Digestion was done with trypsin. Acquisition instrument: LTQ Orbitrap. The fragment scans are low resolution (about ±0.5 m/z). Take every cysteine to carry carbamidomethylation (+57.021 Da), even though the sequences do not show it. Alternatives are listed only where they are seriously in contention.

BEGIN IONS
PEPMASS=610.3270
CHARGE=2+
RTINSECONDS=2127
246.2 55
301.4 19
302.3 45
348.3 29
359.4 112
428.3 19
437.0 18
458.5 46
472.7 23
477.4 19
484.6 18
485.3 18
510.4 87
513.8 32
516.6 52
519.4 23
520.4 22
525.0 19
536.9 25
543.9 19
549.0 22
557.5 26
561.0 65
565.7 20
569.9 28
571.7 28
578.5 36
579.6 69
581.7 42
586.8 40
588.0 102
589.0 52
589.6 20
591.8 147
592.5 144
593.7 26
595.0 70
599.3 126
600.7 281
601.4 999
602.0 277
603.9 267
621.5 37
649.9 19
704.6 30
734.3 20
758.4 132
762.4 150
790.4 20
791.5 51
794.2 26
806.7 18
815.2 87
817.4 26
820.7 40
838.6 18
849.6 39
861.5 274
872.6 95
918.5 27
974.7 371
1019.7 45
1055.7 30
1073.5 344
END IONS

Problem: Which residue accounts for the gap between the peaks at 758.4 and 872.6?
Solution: Measured gap 114.2 versus residue mass 114.0: a match to asparagine (N).

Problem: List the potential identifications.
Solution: {"(ac)-GTFNHYVIVK": "very high, 99%"}

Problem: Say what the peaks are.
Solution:
ion	m/z
y2	246.2
y3	359.4
y4	458.5
y5	621.5
y6	758.4
y7	872.6
y8	1019.7
y8++	510.4
y9++	561.0
b3	348.3
b5	599.3
b6	762.4
b7	861.5
b8	974.7
b9	1073.5
b9-H2O	1055.7
parent-H2O++	601.4

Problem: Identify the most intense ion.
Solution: What appears at m/z 601.4 is parent-H2O++, namely the whole peptide after loss of water.

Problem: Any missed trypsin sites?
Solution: Missed cleavages: none.